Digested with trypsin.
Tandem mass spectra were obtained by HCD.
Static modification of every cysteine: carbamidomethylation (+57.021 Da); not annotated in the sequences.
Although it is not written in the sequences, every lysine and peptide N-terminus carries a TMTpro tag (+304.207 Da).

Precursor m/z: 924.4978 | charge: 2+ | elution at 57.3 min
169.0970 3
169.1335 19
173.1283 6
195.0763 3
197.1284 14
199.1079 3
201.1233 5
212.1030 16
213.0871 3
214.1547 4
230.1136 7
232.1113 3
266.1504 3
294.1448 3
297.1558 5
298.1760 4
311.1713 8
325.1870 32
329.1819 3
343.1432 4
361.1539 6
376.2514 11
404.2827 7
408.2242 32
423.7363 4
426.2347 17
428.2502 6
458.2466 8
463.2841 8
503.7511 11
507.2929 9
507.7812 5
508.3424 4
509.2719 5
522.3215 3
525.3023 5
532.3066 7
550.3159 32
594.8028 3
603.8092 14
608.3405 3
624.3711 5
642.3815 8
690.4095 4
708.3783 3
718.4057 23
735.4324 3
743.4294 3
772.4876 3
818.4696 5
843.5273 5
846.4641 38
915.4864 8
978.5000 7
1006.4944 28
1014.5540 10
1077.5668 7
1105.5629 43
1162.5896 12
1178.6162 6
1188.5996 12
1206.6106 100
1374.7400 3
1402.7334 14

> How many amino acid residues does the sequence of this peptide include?
15 residues long.

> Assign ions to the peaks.
y6 642.3815
y7 +T 743.4294
b1 +A 376.2514
b2 +S 463.2841
b3 +S 550.3159
b5 +PA 718.4057
b6 +Q 846.4641
b7 +C 1006.4944
b8 +V 1105.5629
b9 +T 1206.6106
b11 +PV 1402.7334
y4-H2O 428.2502
y6-H2O 624.3711
b3-H2O 532.3066
b9-H2O 1188.5996
a3 522.3215
a5 690.4095
a6 818.4696
a7 978.5000
a8 1077.5668
a9 1178.6162
a11 1374.7400
precursor-H2O++ 915.4864
int. PA 169.0970
int. PV-CO 169.1335
int. VT-CO 173.1283
int. PV 197.1284
int. TP 199.1079
int. VT 201.1233
int. QT-H2O 212.1030
int. QT 230.1136
int. PAQ 297.1558
int. VTP 298.1760
int. VQT-H2O 311.1713
int. PVQ 325.1870
int. VQT 329.1819
int. CVT-H2O 343.1432
int. CVT 361.1539
int. TPVQ 426.2347
int. PVQTV 525.3023

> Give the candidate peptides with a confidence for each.
* ASSPAQCVTPVQTVV: 0.99

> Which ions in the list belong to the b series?
b1, b2, b3, b5, b6, b7, b8, b9 and b11.

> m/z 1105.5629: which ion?
m/z 1105.5629: b8, the first 8 residues (ASSPAQCV), charge 1+.

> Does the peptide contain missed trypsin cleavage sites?
The peptide contains none.